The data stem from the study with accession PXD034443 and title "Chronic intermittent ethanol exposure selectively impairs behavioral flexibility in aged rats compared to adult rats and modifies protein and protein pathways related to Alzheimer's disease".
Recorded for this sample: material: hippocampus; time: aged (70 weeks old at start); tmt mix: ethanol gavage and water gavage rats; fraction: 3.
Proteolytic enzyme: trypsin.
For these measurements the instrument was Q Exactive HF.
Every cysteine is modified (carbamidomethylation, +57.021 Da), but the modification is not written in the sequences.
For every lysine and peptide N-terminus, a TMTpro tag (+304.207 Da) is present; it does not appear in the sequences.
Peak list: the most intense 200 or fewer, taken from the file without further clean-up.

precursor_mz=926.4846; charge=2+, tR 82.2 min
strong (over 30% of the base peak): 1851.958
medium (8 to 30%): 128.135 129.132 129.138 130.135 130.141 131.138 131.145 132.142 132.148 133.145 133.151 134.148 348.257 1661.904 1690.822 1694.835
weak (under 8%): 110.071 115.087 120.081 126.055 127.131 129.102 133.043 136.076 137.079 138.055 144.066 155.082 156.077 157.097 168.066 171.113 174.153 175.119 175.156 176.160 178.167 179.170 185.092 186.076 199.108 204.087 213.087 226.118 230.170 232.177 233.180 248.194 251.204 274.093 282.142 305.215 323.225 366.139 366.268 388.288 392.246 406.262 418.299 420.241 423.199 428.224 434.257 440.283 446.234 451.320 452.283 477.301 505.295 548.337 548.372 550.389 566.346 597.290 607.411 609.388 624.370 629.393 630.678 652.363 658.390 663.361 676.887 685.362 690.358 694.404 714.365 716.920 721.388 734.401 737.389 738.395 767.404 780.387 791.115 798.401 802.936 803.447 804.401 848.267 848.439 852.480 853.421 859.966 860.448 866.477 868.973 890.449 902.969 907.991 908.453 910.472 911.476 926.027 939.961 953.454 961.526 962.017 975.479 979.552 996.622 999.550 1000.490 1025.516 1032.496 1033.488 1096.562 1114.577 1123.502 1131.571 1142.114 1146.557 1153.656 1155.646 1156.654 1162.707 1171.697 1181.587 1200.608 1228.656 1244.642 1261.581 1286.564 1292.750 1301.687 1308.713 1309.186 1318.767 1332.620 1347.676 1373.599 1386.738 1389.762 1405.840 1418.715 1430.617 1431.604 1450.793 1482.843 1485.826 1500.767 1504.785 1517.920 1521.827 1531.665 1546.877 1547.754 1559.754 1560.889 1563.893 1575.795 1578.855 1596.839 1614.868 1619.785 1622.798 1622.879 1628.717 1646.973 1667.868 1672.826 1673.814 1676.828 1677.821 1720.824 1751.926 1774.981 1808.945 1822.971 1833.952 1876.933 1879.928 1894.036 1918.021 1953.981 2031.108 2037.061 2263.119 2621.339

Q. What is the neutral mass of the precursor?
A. Neutral mass = 2 × (m/z − 1.00728) = 1850.955 Da.

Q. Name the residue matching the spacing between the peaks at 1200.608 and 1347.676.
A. gap=147.068; residue=phenylalanine (F); residue mass=147.068

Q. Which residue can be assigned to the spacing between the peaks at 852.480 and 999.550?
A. The residue mass of phenylalanine (F) is 147.068, which matches the gap of 147.070.

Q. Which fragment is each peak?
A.
* 738.395 = y4
* 853.421 = y5 +D
* 1000.490 = y6 +F
* 1200.608 = y8 +SL
* 1347.676 = y9 +F
* 1418.715 = y10 +A
* 434.257 = b1 +E
* 505.295 = b2 +A
* 652.363 = b3 +F
* 852.480 = b5 +SL
* 999.550 = b6 +F
* 1114.577 = b7 +D
* 1546.877 = b8 +K
* 1661.904 = b9 +D
* 859.966 = b10²⁺ +G
* 721.388 = b4-H2O
* 1096.562 = b7-H2O
* 406.262 = a1
* 477.301 = a2
* 624.370 = a3
* 1851.958 = precursor
* 120.081 = immonium F
* 305.215 = intact tag
* 127.131 = tag reporter
* 128.135 = tag reporter
* 129.132 = tag reporter
* 129.138 = tag reporter
* 130.135 = tag reporter
* 130.141 = tag reporter
* 131.138 = tag reporter
* 131.145 = tag reporter
* 132.142 = tag reporter
* 132.148 = tag reporter
* 133.145 = tag reporter
* 133.151 = tag reporter
* 134.148 = tag reporter

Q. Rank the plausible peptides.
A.
1. EAFSLFDKDGD, probability 99%

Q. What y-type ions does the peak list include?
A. y4, y5, y6, y8, y9 and y10.

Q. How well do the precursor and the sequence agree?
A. The theoretical value, m/z 926.4846, yields a relative error of 0.0 ppm.